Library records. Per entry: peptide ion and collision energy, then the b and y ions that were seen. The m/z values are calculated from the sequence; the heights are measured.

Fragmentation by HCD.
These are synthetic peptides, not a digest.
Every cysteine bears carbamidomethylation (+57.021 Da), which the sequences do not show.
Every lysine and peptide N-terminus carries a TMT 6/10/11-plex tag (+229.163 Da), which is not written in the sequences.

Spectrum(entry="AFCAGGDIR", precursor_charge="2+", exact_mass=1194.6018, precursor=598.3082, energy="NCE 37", peak_list=[(175.119,19,"y1"),(288.203,100,"y2"),(301.207,12,"b1"),(448.276,8,"b2"),(588.310,2,"y6"),(608.306,9,"b3"),(679.344,5,"b4"),(736.365,4,"b5"),(748.341,3,"y7"),(793.386,4,"b6"),(895.409,5,"y8"),(908.413,48,"b7")])

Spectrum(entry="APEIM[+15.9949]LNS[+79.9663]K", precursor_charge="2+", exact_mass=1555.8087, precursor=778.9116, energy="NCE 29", peak_list=[(301.207,100,"b1"),(376.276,54,"y1"),(398.260,3,"b2"),(527.303,18,"b3"),(543.274,4,"y2"),(628.812,15,"y8^2+"),(640.387,17,"b4"),(657.317,4,"y3"),(770.401,36,"y4"),(787.422,7,"b5"),(1014.549,5,"b7"),(1256.616,9,"y8")])

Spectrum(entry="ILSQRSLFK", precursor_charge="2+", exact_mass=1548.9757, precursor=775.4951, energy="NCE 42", peak_list=[(343.254,81,"b1"),(376.276,100,"y1"),(440.284,4,"y5^2+"),(456.338,41,"b2"),(504.314,4,"y6^2+"),(523.344,28,"y2"),(543.370,21,"b3"),(547.830,3,"y7^2+"),(604.372,5,"y8^2+"),(636.428,12,"y3"),(671.429,15,"b4"),(723.460,28,"y4"),(827.530,11,"b5"),(914.562,5,"b6"),(1094.652,7,"y7"),(1174.715,8,"b8"),(1207.736,15,"y8")])

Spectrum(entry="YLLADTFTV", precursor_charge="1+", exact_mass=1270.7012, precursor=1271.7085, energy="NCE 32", peak_list=[(393.234,58,"b1"),(506.318,75,"b2"),(619.402,73,"b3"),(690.439,39,"b4"),(805.466,100,"b5"),(906.513,39,"b6"),(1053.582,20,"b7"),(1154.630,11,"b8")])